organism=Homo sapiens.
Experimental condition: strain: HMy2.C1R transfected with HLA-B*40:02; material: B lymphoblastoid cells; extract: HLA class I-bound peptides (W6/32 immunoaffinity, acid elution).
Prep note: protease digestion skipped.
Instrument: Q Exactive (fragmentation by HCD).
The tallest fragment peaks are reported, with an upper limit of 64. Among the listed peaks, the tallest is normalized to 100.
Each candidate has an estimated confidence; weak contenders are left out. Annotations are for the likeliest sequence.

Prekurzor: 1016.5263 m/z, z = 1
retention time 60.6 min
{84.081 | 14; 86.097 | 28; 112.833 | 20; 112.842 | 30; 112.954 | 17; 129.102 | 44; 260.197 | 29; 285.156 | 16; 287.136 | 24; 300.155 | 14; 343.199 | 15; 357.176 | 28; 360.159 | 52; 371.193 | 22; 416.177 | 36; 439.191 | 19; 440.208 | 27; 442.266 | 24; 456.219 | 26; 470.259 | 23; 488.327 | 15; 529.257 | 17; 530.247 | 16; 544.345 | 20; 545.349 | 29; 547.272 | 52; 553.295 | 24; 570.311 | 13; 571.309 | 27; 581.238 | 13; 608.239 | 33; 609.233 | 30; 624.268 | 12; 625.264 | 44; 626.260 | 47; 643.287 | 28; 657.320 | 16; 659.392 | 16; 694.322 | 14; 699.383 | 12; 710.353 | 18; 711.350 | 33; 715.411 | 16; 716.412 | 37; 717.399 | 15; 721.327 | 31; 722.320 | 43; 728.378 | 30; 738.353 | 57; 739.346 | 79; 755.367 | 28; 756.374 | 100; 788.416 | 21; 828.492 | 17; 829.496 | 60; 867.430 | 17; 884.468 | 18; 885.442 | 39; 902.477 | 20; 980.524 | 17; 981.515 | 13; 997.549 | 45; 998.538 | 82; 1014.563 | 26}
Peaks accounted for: 547.272 is y5, 788.416 is y8 +AGI, 300.155 is b3 +VEA, 357.176 is b4 +G, 470.259 is b5 +I, 571.309 is b6 +T, 371.193 is y3-H2O, 529.257 is y5-H2O, 530.247 is y5-NH3, 553.295 is b6-H2O, 867.430 is b9-H2O, 442.266 is a5, 287.136 is internal TGQ, 343.199 is internal AGIT, 416.177 is internal TGQE, 86.097 is imm L/I
Top hit: VEAGITGQEL (prob. 0.99)
PTMs: none; Elemental formula: C43H73N11O17; Monoisotopic mass: 1015.5186 Da; Intensity explained: 21%; Bonds covered: 5 of 9; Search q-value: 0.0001; Source protein: Alkyldihydroxyacetonephosphate synthase, peroxisomal (AGPS, O00116); Position in protein: 278-287; Protein's organism: Homo sapiens; Observed mass: 1015.519 Da; Order taken from the database: V1-E2, G7-L10